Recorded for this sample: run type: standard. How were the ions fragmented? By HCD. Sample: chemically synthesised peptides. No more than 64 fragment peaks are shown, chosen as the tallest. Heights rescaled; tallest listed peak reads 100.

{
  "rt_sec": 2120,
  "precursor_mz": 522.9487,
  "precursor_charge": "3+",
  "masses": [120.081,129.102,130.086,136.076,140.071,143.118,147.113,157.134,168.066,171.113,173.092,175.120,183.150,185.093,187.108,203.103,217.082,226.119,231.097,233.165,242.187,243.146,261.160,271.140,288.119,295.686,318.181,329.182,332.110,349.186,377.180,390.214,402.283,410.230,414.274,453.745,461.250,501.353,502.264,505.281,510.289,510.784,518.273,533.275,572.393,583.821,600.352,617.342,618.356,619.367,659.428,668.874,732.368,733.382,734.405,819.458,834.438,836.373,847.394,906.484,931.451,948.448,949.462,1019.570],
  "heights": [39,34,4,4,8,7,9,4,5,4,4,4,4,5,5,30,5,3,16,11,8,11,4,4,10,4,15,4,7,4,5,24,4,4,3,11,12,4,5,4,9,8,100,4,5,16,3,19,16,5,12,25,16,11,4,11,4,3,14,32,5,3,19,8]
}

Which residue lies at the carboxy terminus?
Lysine, K.

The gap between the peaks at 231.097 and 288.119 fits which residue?
Observed difference: 57.022. Matching residue: glycine (G). Residue mass: 57.021.

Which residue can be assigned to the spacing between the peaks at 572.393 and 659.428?
Observed 87.035, residue mass 87.032, matched to serine (S).

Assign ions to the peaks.
y1 +K (147.113), y3 +RV (402.283), y4 +V (501.353), y5 +A (572.393), y6 +S (659.428), y7 +C(+57.02) (819.458), y7^2 (410.230), y8 +S (906.484), y8^2 (453.745), y9 +I (1019.570), y9^2 (510.289), y10^2 +F (583.821), y12^2 +GL (668.874), b2 +TE (231.097), b3 +G (288.119), y1-18 (129.102), y1-17 (130.086), a2 (203.103), GLF internal (318.181), F immonium (120.081)

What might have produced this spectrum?
TEGLFISC(+57.02)SAVRVK
Assignment confidence: 0.99